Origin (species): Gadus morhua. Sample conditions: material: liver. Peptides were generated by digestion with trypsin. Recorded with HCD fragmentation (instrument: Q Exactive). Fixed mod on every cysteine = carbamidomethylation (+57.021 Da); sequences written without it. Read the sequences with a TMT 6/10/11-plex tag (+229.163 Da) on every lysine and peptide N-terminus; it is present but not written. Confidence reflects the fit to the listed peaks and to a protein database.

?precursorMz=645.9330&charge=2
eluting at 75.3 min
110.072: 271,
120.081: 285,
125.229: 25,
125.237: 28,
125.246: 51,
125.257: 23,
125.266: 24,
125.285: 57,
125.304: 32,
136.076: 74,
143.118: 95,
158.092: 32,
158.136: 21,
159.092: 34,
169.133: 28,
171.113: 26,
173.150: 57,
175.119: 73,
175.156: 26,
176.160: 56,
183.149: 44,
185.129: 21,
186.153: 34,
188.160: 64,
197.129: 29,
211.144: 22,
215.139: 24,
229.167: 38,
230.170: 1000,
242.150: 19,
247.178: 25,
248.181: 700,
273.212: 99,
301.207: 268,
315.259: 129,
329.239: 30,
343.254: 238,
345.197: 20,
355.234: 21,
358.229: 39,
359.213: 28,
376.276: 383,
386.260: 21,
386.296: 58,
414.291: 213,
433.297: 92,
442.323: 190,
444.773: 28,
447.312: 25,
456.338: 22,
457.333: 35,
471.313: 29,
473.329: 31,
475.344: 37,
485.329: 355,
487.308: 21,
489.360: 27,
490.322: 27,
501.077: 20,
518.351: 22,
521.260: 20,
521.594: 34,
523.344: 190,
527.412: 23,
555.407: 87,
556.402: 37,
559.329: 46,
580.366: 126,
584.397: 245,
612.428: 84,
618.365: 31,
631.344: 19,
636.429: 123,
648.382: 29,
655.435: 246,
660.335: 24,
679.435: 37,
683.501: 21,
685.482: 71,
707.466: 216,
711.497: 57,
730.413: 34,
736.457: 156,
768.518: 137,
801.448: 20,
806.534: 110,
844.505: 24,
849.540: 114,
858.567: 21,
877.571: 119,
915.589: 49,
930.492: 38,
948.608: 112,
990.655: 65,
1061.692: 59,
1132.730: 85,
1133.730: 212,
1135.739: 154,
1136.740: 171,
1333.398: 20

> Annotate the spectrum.
y1	376.28
y2	523.34
y3	636.43
y4	707.47
y5	806.53
y6	877.57
y7	990.66
b1	301.21
b2	414.29
b3	485.33
b4	584.40
b5	655.44
b6	768.52
b7	915.59
a1	273.21
a2	386.30
a3	457.33
a4	556.40
int. AVA	242.15
int. LAVA	355.23
imm F	120.08
whole tag	230.17

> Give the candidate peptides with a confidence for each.
1) ALAVALFK	near certain
Probably mixed in: IVIGVFGK (2+, m/z 645.93): y2 433.30, b2 442.32, b3 555.41, y3 580.37, b4 612.43, y4 679.44, b5 711.50, y5 736.46, y6 849.54, b6 858.57, y7 948.61